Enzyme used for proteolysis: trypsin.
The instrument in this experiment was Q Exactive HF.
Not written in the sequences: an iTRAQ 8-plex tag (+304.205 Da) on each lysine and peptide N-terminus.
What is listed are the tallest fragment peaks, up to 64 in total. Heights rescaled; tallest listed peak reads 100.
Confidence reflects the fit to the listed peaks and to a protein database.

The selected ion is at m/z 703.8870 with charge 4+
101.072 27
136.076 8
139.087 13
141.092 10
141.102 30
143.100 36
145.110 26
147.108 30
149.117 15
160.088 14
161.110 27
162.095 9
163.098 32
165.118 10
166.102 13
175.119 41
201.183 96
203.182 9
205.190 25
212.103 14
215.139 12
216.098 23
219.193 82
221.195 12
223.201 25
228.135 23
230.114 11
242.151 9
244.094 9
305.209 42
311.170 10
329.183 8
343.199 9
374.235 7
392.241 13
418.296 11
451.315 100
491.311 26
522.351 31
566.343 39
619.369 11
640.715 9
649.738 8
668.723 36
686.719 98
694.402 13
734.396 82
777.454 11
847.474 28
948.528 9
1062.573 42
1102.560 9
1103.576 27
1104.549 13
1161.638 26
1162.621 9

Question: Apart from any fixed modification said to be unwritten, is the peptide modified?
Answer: Yep: oxidation on M16.

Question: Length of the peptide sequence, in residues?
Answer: 19 residues.

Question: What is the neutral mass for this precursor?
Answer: Taking the proton mass 1.00728 off the m/z and then multiplying by 4 gives 2811.519 Da.

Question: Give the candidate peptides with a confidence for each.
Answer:
1. SVQDLTNVVQTLLQQM[+15.9949]QDK, firm, 99%

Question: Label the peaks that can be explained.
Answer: 101.07 immonium Q | 305.21 tag ion | 311.17 internal LTN-18 | 329.18 internal LTN | 343.20 internal QTL | 392.24 b1 | 451.32 y1 | 491.31 b2 | 566.34 y2 | 619.37 b3 | 694.40 y3 | 734.40 b4 | 847.47 b5 | 948.53 b6 | 1062.57 b7 | 1161.64 b8